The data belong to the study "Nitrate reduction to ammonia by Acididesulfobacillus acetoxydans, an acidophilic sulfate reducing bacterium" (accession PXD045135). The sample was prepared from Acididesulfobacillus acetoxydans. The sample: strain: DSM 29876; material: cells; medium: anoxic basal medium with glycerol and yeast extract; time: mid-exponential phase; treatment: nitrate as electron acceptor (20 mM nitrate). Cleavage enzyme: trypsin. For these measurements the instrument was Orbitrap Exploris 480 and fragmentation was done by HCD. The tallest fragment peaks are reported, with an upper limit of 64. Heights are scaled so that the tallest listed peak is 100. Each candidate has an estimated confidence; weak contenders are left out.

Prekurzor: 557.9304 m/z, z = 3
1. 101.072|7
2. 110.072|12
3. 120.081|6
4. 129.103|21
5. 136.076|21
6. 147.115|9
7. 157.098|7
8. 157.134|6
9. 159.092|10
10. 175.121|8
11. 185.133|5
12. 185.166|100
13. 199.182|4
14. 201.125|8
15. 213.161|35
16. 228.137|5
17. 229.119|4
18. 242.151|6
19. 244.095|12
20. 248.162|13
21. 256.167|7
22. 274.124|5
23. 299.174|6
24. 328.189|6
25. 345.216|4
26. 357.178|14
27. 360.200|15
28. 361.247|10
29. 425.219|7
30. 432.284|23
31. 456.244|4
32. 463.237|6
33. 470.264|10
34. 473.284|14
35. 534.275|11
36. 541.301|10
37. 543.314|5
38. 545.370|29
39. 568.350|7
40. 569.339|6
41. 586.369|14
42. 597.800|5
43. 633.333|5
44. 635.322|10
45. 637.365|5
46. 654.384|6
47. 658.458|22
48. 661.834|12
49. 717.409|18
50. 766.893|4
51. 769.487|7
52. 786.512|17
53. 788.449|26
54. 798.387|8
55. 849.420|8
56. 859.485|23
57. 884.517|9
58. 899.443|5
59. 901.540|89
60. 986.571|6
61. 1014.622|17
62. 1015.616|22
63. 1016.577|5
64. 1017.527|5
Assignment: ASWDEALTYTAGQMK (probable)
Elemental formula: C73H110N18O25S | Calculated monoisotopic mass: 1670.7610 Da | Error: +5.0 ppm | Backbone bonds with an ion: 6 of 14 | Protein match: Molybdopterin oxidoreductase Fe4S4 domain protein (DEACI_1011, A0A8S0W260) | Location: 131-145 | Species: Acididesulfobacillus acetoxydans | Order taken from the database: A1-L7, G12-M14
Assignments: 129.103 y(1)-H2O; 136.076 imm Y; 534.275 y(5); 635.322 y(6); 159.092 imm W; 147.115 y(1); 798.387 y(7); 101.072 imm Q; 463.237 y(4); 899.443 y(8); 597.800 y(11)-H2O^2+
Likely also present: VLDQILALTK, charge 2, m/z 557.35; its peaks: 213.161 b(2); 248.162 y(2); 328.189 b(3); 361.247 y(3); 432.284 y(4); 545.370 y(5); 658.458 y(6); 786.512 y(7); 901.540 y(8); 1014.622 y(9)